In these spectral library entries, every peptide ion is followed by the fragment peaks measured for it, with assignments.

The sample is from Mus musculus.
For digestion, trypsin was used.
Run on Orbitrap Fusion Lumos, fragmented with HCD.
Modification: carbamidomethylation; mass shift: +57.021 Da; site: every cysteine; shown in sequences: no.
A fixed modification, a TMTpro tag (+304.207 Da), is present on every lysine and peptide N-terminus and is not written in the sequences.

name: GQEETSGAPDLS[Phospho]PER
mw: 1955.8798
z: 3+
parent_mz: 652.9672
ms2:
- [110.071, 15]
- [112.051, 34]
- [136.062, 36]
- [152.057, 49]
- [171.076, 8]
- [175.119, 20, "y1"]
- [178.370, 25]
- [185.092, 6]
- [213.087, 12]
- [214.097, 20]
- [226.082, 6]
- [228.098, 8]
- [230.170, 15]
- [241.082, 11]
- [252.077, 13]
- [305.214, 18, "tag ion"]
- [306.049, 5]
- [330.060, 5]
- [348.070, 8]
- [362.236, 18, "b1"]
- [374.694, 9]
- [388.288, 11]
- [398.203, 15, "y7-98^2"]
- [401.214, 25, "y3"]
- [420.080, 12]
- [425.217, 11]
- [434.723, 7]
- [447.192, 11, "y7^2"]
- [450.723, 17]
- [451.320, 21]
- [462.299, 7, "a2"]
- [470.235, 7, "y4-98"]
- [479.233, 7]
- [488.238, 6]
- [490.294, 33, "b2"]
- [517.223, 6]
- [548.372, 29]
- [583.320, 47, "y5-98"]
- [604.326, 9]
- [604.378, 7]
- [612.389, 9]
- [612.890, 100]
- [616.321, 10]
- [619.337, 47, "b3"]
- [660.277, 13]
- [660.346, 44]
- [664.846, 6]
- [698.346, 13, "y6-98"]
- [720.385, 7, "a4"]
- [726.342, 6]
- [748.379, 38, "b4"]
- [795.398, 71, "y7-98"]
- [816.420, 6]
- [818.921, 10]
- [831.417, 6, "b5-18"]
- [849.426, 5, "b5"]
- [893.374, 12, "y7"]
- [923.457, 19, "y9-98"]
- [993.476, 11, "b7"]
- [1010.489, 10, "y10-98"]
- [1064.515, 7, "b8"]
- [1064.635, 9]
- [1068.651, 7]
- [1111.537, 6, "y11-98"]
Confidence in the match: 0.99

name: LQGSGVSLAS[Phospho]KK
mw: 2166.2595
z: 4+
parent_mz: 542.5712
ms2:
- [110.071, 7]
- [136.061, 11]
- [173.128, 18, "int(SL-28)"]
- [175.118, 32]
- [178.372, 24]
- [201.123, 15, "int(SL)"]
- [226.118, 7]
- [230.170, 14]
- [273.682, 13]
- [305.214, 22, "tag ion"]
- [329.198, 10]
- [331.219, 19]
- [336.703, 12]
- [365.214, 15]
- [376.251, 6]
- [388.288, 10]
- [390.303, 7, "a1"]
- [418.298, 34, "b1"]
- [435.324, 7]
- [442.314, 14, "y2^2"]
- [445.217, 7]
- [449.258, 12]
- [451.320, 61, "y1"]
- [458.264, 9]
- [467.269, 6]
- [476.825, 23, "y3-98^2"]
- [484.738, 11]
- [485.830, 10]
- [490.823, 11]
- [493.743, 39]
- [493.775, 8]
- [502.330, 18]
- [509.971, 8]
- [511.843, 12]
- [512.343, 100, "y4-98^2"]
- [525.813, 18, "y3^2"]
- [533.264, 30]
- [546.356, 26, "b2"]
- [561.331, 11, "y4^2"]
- [568.885, 22, "y5-98^2"]
- [573.368, 15]
- [603.378, 21, "b3"]
- [611.900, 10]
- [612.401, 62, "y6-98^2"]
- [617.874, 7, "y5^2"]
- [621.406, 7]
- [661.390, 18, "y6^2"]
- [690.410, 23, "b4"]
- [729.420, 9, "b5-18"]
- [747.431, 94, "b5"]
- [753.319, 22]
- [830.381, 6]
- [846.500, 17, "b6"]
- [866.393, 6]
- [867.560, 7]
- [872.401, 6]
- [909.421, 8]
- [915.521, 18, "b7-18"]
- [927.437, 6]
- [933.531, 13, "b7"]
- [1063.661, 8]
- [1066.670, 6]
- [1067.674, 6]
- [1068.680, 8]
Confidence in the match: 0.99

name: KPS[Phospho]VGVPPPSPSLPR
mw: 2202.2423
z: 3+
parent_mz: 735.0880
ms2:
- [120.081, 25]
- [136.076, 12]
- [166.086, 17]
- [175.119, 13, "y1"]
- [177.102, 8]
- [178.371, 20]
- [223.107, 12]
- [230.170, 31]
- [233.180, 13]
- [255.145, 9, "y2-17"]
- [272.172, 10, "y2"]
- [304.161, 10]
- [305.214, 33, "tag ion"]
- [355.264, 15]
- [369.262, 39, "b1^2"]
- [379.125, 9]
- [388.288, 24]
- [404.283, 18]
- [425.743, 36, "y8^2"]
- [433.783, 9]
- [451.320, 19]
- [452.299, 12, "b3-98^2"]
- [474.269, 11, "y9^2"]
- [479.278, 18]
- [487.836, 9]
- [495.202, 9]
- [498.305, 17]
- [501.833, 9, "b4-98^2"]
- [503.714, 27]
- [508.342, 14]
- [517.367, 9]
- [530.344, 30, "b5-98^2"]
- [539.350, 14]
- [565.880, 37]
- [569.340, 13, "y5"]
- [577.378, 16]
- [579.878, 31, "b6-98^2"]
- [582.398, 12]
- [597.336, 27]
- [606.341, 7]
- [702.428, 16, "p-98^3"]
- [737.516, 25, "b1"]
- [753.425, 30, "y7"]
- [753.881, 10]
- [811.392, 9]
- [833.450, 7, "y8-17"]
- [850.477, 33, "y8"]
- [868.907, 18]
- [930.504, 9, "y9-17"]
- [947.530, 100, "y9"]
- [973.070, 8]
- [975.578, 11]
- [1024.432, 9]
- [1059.680, 7, "b5-98"]
- [1103.619, 14, "y11"]
- [1122.408, 7]
- [1130.754, 7]
- [1158.747, 10, "b6-98"]
- [1308.762, 7]
- [1312.773, 7]
- [1313.774, 8]
- [1368.761, 40, "y14-98"]
- [1386.771, 8]
- [1582.683, 8]
Confidence in the match: 0.99